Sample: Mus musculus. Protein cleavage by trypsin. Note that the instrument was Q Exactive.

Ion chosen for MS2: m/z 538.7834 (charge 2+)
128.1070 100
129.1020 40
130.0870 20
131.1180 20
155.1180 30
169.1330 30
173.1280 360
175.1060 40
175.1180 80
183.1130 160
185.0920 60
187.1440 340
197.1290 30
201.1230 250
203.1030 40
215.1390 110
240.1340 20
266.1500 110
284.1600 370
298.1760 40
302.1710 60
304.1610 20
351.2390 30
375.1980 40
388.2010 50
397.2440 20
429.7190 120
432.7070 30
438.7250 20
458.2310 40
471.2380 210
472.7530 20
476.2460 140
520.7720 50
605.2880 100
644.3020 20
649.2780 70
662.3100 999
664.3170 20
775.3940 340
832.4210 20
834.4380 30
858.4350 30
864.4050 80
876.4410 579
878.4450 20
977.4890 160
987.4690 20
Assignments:
175.1180  y1 +R
304.1610  y2 +E
375.1980  y3 +A
476.2460  y4 +T
605.2880  y5 +E
662.3100  y6 +G
775.3940  y7 +L
388.2010  y7++
876.4410  y8 +T
438.7250  y8++
977.4890  y9 +T
201.1230  b2 +VT
302.1710  b3 +T
458.2310  y4-H2O
644.3020  y6-H2O
858.4350  y8-H2O
429.7190  y8-H2O++
183.1130  b2-H2O
284.1600  b3-H2O
397.2440  b4-H2O
173.1280  a2
175.1060  internal TT-CO
185.0920  internal TT-H2O
187.1440  internal TL-CO
197.1290  internal TL-H2O
203.1030  internal TT
215.1390  internal TL
Peptide: VTTLGETAER, 99%
Theoretical neutral mass: 1075.5510 Da | Mass error: +1.2 ppm | Explained intensity: 82% | Bond coverage: 9 of 9 | Source protein: Spectrin alpha chain, erythrocytic 1 (Spta1, P08032) | Position in protein: 1237-1246 | Organism: Mus musculus | Neutral mass: 1075.552 Da